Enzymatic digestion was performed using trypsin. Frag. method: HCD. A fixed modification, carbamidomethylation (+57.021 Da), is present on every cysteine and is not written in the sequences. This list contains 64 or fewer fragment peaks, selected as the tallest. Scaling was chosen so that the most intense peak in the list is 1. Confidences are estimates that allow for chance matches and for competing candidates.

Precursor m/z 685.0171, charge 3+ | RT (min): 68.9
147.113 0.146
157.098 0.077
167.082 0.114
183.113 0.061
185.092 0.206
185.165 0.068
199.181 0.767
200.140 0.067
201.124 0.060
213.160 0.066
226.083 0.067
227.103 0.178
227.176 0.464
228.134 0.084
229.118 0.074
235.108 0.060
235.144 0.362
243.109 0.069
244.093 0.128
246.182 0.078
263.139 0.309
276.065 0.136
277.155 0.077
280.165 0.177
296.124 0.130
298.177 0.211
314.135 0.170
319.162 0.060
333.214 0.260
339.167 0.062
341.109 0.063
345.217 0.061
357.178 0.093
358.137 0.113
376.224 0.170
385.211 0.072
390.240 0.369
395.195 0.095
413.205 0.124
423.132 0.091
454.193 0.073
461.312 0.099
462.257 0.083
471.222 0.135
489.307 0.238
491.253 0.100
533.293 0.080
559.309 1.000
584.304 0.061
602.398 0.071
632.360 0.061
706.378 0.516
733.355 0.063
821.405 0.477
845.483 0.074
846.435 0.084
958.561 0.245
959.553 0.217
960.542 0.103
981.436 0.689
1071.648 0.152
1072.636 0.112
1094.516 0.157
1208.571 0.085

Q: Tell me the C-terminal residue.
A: K, lysine.

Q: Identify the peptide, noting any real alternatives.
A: {"LIYVLDQNLCDFPESVK": 0.99}

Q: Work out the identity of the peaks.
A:
| m/z | ion |
|---|---|
| 147.113 | y1 +K |
| 246.182 | y2 +V |
| 333.214 | y3 +S |
| 462.257 | y4 +E |
| 559.309 | y5 +P |
| 706.378 | y6 +F |
| 821.405 | y7 +D |
| 981.436 | y8 +C |
| 1094.516 | y9 +L |
| 1208.571 | y10 +N |
| 227.176 | b2 +LI |
| 390.240 | b3 +Y |
| 489.307 | b4 +V |
| 602.398 | b5 +L |
| 845.483 | b7 +DQ |
| 199.181 | a2 |
| 461.312 | a4 |
| 185.165 | int(VL-28) |
| 200.140 | int(NL-28) |
| 201.124 | int(LD-28) |
| 213.160 | int(VL) |
| 227.103 | int(PE) |
| 228.134 | int(NL) |
| 229.118 | int(LD) |
| 235.144 | int(YV-28) |
| 243.109 | int(QN) |
| 244.093 | int(DQ) |
| 263.139 | int(YV) |
| 276.065 | int(CD) |
| 277.155 | int(IY) |
| 296.124 | int(PES-18) |
| 314.135 | int(PES) |
| 357.178 | int(LDQ) |
| 358.137 | int(DQN) |
| 376.224 | int(IYV) |
| 413.205 | int(PESV) |
| 423.132 | int(CDF) |
| 471.222 | int(LDQN) |
| 491.253 | int(YVLD) |

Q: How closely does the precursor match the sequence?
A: The m/z should be 685.0152 in theory, so the error is +2.8 ppm.

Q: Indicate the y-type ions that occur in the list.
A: y1, y2, y3, y4, y5, y6, y7, y8, y9 and y10.